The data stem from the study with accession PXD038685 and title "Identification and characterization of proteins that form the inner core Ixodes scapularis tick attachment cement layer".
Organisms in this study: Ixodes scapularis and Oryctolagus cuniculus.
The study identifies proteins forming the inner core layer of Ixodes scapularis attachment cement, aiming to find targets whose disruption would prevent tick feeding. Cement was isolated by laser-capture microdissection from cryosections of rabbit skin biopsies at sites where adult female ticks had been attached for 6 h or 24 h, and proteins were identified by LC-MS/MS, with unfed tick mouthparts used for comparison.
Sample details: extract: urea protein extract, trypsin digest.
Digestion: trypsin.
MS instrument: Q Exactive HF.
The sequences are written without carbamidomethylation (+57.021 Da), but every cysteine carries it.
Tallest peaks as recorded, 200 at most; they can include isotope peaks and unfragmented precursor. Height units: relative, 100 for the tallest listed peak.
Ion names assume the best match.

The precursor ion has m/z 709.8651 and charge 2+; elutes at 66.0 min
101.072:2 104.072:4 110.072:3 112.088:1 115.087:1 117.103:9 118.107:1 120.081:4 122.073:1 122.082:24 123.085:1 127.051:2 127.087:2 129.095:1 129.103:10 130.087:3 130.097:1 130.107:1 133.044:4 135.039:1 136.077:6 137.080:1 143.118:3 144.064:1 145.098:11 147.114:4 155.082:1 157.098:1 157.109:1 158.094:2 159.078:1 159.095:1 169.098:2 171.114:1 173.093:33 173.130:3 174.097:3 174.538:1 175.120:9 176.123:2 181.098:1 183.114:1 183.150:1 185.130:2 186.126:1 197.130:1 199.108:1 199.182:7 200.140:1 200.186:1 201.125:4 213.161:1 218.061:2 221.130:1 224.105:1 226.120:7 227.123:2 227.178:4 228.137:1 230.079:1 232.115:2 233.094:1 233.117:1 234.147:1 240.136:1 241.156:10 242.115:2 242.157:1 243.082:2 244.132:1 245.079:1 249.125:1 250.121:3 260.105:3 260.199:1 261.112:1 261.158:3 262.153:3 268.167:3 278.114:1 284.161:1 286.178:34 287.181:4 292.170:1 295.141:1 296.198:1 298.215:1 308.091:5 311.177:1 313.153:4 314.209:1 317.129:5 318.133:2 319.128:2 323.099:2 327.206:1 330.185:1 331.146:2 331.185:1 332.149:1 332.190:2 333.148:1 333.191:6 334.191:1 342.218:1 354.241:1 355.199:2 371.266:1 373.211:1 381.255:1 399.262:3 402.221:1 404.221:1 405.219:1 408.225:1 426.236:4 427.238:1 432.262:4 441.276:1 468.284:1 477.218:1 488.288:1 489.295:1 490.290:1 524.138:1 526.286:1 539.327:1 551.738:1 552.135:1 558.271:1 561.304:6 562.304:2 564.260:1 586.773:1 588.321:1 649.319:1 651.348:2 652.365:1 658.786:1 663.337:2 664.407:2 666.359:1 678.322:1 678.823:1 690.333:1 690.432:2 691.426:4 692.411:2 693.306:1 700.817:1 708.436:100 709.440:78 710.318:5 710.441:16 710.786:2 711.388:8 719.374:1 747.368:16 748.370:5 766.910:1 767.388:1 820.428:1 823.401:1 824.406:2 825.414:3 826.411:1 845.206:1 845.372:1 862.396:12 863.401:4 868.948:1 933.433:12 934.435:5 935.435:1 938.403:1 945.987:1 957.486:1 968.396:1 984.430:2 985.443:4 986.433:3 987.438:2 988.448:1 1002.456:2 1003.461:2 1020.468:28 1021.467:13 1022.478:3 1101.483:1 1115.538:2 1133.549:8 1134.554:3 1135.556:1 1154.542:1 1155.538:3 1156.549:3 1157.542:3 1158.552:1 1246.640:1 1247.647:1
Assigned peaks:
112.088 → imm(R-NH3)
143.118 → int VA-CO
145.098 → a2
155.082 → b2-H2O
157.109 → y1-H2O
158.094 → y1-NH3
159.078 → int SA
171.114 → int VA
173.093 → b2
173.130 → int LS-CO
174.097 → b2 M+1
175.120 → y1
176.123 → y1 M+1
183.114 → int LS-H2O
185.130 → int AL
199.182 → int LL-CO
200.186 → int LL-CO M+1
201.125 → int LS
227.178 → int LL
262.153 → y2
268.167 → b3-H2O
286.178 → b3
287.181 → b3 M+1
296.198 → int LLS-H2O
298.215 → int ALL
314.209 → int LLS
333.191 → y3
334.191 → y3 M+1
371.266 → a4
381.255 → b4-H2O
399.262 → b4
432.262 → y4
468.284 → b5-H2O
539.327 → b6-H2O
558.271 → y11-H2O²⁺
561.304 → y5
562.304 → y5 M+1
747.368 → y7
748.370 → y7 M+1
845.372 → y8-NH3
862.396 → y8
863.401 → y8 M+1
933.433 → y9
934.435 → y9 M+1
935.435 → y9 M+2
1002.456 → y10-H2O
1003.461 → y10-H2O M+1
1020.468 → y10
1021.467 → y10 M+1
1022.478 → y10 M+2
1115.538 → y11-H2O
1133.549 → y11
1134.554 → y11 M+1
1135.556 → y11 M+2
1246.640 → y12
1247.647 → y12 M+1
Top candidate: TALLSADGEEVASR
Confidence: almost certain
Modified residues: none
Elemental formula: C58H99N17O24
Calculated monoisotopic mass: 1417.7049 Da
Matched intensity: 38%
Bond coverage: 11 of 13
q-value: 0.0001
Precursor neutral mass: 1417.716 Da
Residues the ladder does not order: T1-A2, G8-E9